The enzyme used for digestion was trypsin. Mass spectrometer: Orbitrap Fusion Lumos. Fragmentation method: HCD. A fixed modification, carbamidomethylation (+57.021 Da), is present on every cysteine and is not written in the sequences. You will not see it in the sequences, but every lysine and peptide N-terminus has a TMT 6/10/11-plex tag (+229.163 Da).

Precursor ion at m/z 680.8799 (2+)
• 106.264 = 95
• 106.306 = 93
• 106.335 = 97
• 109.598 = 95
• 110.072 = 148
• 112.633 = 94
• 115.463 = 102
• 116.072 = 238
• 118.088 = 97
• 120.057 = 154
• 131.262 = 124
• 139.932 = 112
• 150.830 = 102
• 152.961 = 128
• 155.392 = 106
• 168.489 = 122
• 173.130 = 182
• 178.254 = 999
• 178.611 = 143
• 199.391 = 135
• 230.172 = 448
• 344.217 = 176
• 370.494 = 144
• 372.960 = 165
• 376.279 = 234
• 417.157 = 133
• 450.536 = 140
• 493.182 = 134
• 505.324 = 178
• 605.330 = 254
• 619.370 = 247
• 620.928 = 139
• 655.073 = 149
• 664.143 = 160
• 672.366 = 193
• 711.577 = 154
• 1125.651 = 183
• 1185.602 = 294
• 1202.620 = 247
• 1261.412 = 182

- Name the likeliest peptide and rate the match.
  {"NFNHNEK": "very likely"}

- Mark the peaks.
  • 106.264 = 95 [?]
• 106.306 = 93 [?]
• 106.335 = 97 [?]
• 109.598 = 95 [?]
• 110.072 = 148 [immonium H]
• 112.633 = 94 [?]
• 115.463 = 102 [?]
• 116.072 = 238 [?]
• 118.088 = 97 [?]
• 120.057 = 154 [?]
• 131.262 = 124 [?]
• 139.932 = 112 [?]
• 150.830 = 102 [?]
• 152.961 = 128 [?]
• 155.392 = 106 [?]
• 168.489 = 122 [?]
• 173.130 = 182 [?]
• 178.254 = 999 [?]
• 178.611 = 143 [?]
• 199.391 = 135 [?]
• 230.172 = 448 [cleaved tag]
• 344.217 = 176 [b1]
• 370.494 = 144 [?]
• 372.960 = 165 [?]
• 376.279 = 234 [y1]
• 417.157 = 133 [?]
• 450.536 = 140 [?]
• 493.182 = 134 [?]
• 505.324 = 178 [y2]
• 605.330 = 254 [b3]
• 619.370 = 247 [y3]
• 620.928 = 139 [?]
• 655.073 = 149 [?]
• 664.143 = 160 [?]
• 672.366 = 193 [prec-NH3++]
• 711.577 = 154 [?]
• 1125.651 = 183 [?]
• 1185.602 = 294 [?]
• 1202.620 = 247 [?]
• 1261.412 = 182 [?]

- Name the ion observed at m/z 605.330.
  Peak at m/z 605.330, assigned b3: the first 3 residues (NFN), charge 1+.

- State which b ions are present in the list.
  b1 and b3.

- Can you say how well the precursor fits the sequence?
  The expected m/z is 680.8723, making the error +11.1 ppm.